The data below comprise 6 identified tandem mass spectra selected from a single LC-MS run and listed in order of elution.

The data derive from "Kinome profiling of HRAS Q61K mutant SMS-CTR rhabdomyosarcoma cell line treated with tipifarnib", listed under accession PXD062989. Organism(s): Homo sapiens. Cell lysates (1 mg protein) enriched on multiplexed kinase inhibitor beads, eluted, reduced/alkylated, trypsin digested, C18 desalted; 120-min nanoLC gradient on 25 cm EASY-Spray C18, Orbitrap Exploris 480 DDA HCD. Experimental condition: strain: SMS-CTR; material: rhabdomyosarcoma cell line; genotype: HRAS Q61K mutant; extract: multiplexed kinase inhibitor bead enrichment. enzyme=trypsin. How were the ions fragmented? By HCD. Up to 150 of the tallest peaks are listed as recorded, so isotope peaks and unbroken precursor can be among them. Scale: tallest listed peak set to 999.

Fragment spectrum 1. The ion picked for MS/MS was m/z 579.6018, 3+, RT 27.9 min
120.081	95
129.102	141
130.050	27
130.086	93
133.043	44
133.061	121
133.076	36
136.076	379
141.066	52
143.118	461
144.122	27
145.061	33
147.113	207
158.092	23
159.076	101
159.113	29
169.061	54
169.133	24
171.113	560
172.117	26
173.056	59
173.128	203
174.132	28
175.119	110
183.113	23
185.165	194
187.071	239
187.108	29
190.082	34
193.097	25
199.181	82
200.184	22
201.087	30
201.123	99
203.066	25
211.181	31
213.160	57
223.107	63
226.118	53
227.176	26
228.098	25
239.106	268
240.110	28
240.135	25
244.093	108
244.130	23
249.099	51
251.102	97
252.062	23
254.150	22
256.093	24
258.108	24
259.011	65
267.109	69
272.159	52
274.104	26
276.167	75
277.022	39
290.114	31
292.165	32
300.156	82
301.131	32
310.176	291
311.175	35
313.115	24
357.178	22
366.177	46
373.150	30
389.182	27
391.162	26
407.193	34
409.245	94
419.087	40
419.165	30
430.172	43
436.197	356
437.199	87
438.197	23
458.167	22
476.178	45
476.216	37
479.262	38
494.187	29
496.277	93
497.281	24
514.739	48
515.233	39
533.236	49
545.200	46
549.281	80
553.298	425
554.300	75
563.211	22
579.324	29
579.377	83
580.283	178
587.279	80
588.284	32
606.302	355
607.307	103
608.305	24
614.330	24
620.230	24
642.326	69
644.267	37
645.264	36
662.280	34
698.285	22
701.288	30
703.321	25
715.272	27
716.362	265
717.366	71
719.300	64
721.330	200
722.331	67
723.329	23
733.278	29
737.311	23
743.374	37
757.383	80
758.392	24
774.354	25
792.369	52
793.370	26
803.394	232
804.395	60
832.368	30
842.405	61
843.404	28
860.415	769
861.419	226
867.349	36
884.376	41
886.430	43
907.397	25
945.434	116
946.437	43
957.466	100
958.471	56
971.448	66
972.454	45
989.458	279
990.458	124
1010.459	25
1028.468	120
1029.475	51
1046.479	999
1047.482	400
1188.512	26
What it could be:
1. LVEHYTSDADGLC(+57.02)TR (high)
Species: Homo sapiens | Order taken from the database: L1-V2, E3-H4
Assigned peaks:
- immonium Y, 136.076
- y3, 436.197
- y5, 606.302
- y6, 721.330
- a2, 185.165
- b8, 945.434
- y1, 175.119
- int(ADG), 244.093
- y5 iso1, 607.307
- y3 iso1, 437.199
- y4, 549.281
- y2, 276.167
- b5, 642.326
- y6 iso1, 722.331
- b2, 213.160
- y7, 792.369
- int(VEH), 366.177
- immonium C(cam), 133.043
- int(EHY), 430.172
- b8 iso1, 946.437
- b4, 479.262
- b6, 743.374
- b11, 1188.512
- int(SDA), 274.104
- y7 iso1, 793.370
- y6-H2O, 703.321
- y8, 907.397
- y7-H2O, 774.354
- b4++, 240.135
- y5 iso2, 608.305
- int(SDA-H2O), 256.093
- a5, 614.330
- y1-NH3, 158.092
- y6 iso2, 723.329
- int(ADGL), 357.178

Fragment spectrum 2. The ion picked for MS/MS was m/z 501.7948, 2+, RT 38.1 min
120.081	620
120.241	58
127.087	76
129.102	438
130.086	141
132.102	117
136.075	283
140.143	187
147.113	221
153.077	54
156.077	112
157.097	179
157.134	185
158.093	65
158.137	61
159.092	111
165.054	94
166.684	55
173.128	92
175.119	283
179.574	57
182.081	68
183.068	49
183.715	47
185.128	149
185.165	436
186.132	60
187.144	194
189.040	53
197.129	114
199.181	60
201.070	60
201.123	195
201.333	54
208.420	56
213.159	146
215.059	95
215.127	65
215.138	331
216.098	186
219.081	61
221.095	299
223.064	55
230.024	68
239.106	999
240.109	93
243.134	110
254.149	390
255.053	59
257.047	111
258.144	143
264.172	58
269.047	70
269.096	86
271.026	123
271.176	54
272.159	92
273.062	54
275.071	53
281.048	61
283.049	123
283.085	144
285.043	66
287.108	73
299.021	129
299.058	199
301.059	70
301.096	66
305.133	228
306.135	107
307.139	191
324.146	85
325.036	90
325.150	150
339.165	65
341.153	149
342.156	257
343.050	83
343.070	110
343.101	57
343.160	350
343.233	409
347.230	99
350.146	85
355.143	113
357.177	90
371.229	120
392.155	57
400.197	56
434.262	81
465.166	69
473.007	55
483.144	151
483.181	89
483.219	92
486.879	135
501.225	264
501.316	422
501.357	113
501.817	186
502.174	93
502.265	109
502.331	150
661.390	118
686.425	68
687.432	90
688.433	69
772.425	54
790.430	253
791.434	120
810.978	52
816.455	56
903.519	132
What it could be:
1. VLENLSSLK (fairly high)
Species: Homo sapiens | Order taken from the database: N4-L5, S7-L8
Assigned peaks:
- y1-H2O, 129.102
- a2, 185.165
- y7, 790.430
- y1, 147.113
- b2, 213.159
- y1-NH3, 130.086
- y8, 903.519
- y7 iso1, 791.434
- y6, 661.390
- y3, 347.230
- y4, 434.262
- y7-H2O, 772.425

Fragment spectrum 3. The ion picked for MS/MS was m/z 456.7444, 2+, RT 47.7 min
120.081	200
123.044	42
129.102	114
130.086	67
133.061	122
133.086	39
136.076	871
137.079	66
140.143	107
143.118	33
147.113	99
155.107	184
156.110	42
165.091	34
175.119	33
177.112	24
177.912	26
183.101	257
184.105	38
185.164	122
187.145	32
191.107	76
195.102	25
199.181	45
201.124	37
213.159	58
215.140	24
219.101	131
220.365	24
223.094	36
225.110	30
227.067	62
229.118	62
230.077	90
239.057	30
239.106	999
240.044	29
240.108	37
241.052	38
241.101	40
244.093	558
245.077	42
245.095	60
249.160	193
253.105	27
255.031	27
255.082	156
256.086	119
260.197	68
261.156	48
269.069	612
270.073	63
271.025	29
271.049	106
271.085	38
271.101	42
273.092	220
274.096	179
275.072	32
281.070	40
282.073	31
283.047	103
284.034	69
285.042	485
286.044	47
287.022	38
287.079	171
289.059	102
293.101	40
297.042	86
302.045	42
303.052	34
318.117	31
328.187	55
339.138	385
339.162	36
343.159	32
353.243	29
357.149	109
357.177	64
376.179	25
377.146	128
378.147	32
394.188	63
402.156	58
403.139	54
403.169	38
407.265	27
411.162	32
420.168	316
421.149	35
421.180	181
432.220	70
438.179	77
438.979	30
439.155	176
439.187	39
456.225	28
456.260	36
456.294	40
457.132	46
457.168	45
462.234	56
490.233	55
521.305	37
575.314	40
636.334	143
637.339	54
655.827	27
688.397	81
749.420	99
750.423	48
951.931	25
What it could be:
1. YLDNFIK (fairly high)
Species: Homo sapiens | Order taken from the database: none
Assigned peaks:
- immonium Y, 136.076
- immonium F, 120.081
- a2, 249.160
- y5, 636.334
- y1-H2O, 129.102
- y1, 147.113
- y6, 749.420
- y2, 260.197
- y1-NH3, 130.086
- immonium Y iso1, 137.079
- y5 iso1, 637.339
- y4++, 261.156
- y6 iso1, 750.423
- y4, 521.305
- y3, 407.265

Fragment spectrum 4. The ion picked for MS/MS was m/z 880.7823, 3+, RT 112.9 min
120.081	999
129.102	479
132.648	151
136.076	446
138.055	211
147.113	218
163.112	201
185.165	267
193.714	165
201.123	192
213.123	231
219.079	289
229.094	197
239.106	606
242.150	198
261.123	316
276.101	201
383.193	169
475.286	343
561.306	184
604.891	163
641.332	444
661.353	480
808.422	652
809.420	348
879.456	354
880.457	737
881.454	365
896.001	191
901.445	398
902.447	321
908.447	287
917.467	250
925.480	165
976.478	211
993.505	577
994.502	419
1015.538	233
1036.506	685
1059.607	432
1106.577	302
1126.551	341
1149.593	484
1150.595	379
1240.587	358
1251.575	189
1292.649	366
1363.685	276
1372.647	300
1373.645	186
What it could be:
1. IVSQHDLDQLQADAINAFGESLQK (fairly high)
Species: Homo sapiens | Order taken from the database: I1-D8, D13-A14, N16-A17, G19-E20, S21-Q23
Assigned peaks:
- immonium F, 120.081
- a8, 880.457
- b9, 1036.506
- y7, 808.422
- y9, 993.505
- b10, 1149.593
- y6, 661.353
- y1-H2O, 129.102
- y9 iso1, 994.502
- b10 iso1, 1150.595
- y12, 1292.649
- a8 iso1, 881.454
- y7 iso1, 809.420
- y4, 475.286
- y10, 1106.577
- b8, 908.447
- y13, 1363.685
- a2, 185.165
- y1, 147.113
- y9-NH3, 976.478
- int(QL), 242.150
- int(SL), 201.123

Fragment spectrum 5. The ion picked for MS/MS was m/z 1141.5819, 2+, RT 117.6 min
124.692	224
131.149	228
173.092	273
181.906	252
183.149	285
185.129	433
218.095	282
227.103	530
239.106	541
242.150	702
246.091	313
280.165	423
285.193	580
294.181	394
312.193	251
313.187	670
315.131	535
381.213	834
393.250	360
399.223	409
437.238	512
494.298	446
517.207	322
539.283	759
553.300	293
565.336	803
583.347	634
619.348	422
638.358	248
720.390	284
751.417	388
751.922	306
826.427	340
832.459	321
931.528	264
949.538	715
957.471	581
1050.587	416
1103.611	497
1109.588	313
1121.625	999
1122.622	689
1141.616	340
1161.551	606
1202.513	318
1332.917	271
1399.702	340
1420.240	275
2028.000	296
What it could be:
1. IAGAPEPLTVTAPSLTIAENMAD (fairly high)
Species: Homo sapiens | Order taken from the database: I1-A2, P5-E6, P7-V10, P13-D23
Assigned peaks:
- b12, 1121.625
- b6, 539.283
- b10, 949.538
- b3, 242.150
- b12 iso1, 1122.622
- b4, 313.187
- int(PLTVTA), 583.347
- y11, 1161.551
- a4, 285.193
- int(AEN), 315.131
- int(PEPL), 437.238
- b12-H2O, 1103.611
- b2, 185.129
- b11, 1050.587
- int(PSLT), 399.223
- int(PLT-H2O), 294.181
- b9-H2O, 832.459
- b10-H2O, 931.528
- int(PLT), 312.193

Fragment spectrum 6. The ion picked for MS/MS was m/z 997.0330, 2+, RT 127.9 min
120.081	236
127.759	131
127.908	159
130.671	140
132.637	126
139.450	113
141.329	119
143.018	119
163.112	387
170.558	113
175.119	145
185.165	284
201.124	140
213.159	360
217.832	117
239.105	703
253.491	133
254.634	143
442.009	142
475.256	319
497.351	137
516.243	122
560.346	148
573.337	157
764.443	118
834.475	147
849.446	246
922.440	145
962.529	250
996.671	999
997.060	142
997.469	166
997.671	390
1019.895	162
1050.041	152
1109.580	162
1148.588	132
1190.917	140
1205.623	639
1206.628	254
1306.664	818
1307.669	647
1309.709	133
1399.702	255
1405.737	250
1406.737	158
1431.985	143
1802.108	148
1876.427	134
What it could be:
1. LVFDLVTGGELFEDIVAR (high)
Order taken from the database: L1-V2, F3-D4, G9-E10, F12-E13, D14-A17
Assigned peaks:
- y12, 1306.664
- y12 iso1, 1307.669
- y11, 1205.623
- b2, 213.159
- b4, 475.256
- a2, 185.165
- y11 iso1, 1206.628
- y8, 962.529
- y13, 1405.737
- y7, 849.446
- immonium F, 120.081
- y13 iso1, 1406.737
- y5, 573.337
- y1, 175.119
- int(VT), 201.124
- y10, 1148.588